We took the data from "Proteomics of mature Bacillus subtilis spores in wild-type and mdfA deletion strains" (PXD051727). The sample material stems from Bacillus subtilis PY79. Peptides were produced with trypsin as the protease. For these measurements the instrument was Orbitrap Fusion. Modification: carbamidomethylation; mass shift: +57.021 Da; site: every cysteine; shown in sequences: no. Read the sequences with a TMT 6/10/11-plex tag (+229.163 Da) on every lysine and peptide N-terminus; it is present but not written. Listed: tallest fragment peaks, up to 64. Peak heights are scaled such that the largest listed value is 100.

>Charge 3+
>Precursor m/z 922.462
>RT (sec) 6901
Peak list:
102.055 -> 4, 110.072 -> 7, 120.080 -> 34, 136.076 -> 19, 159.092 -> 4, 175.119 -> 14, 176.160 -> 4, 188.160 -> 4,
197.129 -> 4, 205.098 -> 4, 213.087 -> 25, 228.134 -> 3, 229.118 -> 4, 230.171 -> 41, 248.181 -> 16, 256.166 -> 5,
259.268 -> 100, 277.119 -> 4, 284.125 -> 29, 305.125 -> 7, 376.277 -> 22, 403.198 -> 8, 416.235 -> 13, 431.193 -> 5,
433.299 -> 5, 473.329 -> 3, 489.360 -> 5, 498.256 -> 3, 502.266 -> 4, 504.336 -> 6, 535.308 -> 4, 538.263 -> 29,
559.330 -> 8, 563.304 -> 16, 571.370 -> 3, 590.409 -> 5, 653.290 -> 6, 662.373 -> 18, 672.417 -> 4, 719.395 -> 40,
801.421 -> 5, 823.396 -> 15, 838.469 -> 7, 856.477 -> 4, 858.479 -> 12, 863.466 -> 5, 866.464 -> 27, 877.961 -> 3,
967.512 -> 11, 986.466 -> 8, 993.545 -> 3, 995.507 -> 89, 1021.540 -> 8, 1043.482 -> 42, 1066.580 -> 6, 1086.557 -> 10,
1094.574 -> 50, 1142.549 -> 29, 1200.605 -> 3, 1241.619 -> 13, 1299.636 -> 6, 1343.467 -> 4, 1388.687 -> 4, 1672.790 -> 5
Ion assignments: 175.119 y1, 538.263 y4, 653.290 y5, 823.396 y7, 986.466 y8, 1043.482 y9, 1142.549 y10, 1241.619 y11, 1388.687 y12, 416.235 b2, 563.304 b3, 662.373 b4, 719.395 b5, 866.464 b6, 995.507 b7, 1094.574 b8, 403.198 y7-H2O++, 535.308 a3, 838.469 a6, 967.512 a7, 1066.580 a8, 197.129 int. VP, 205.098 int. GF, 213.087 int. PD, 229.118 int. EV, 256.166 int. VVG, 277.119 int. FE, 284.125 int. PDA, 431.193 int. PDAF, 102.055 E immonium, 120.080 F immonium, 136.076 Y immonium, 230.171 cleaved tag
ID: ADFVGFEVPDAFVVGYGLDYAER - 0.99
Monoisotopic mass: 2764.3587 Da | Explained intensity: 69% | Bonds covered: 16 of 22 | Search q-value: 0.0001 | Source protein: Hypoxanthine-guanine phosphoribosyltransferase (hprT, P37472) | Protein positions: 141-163 | Taxon: Bacillus subtilis | Observed mass: 2764.364 Da | Stretches of unproven order: A1-D2, P9-A11, G17-L18, Y20-E22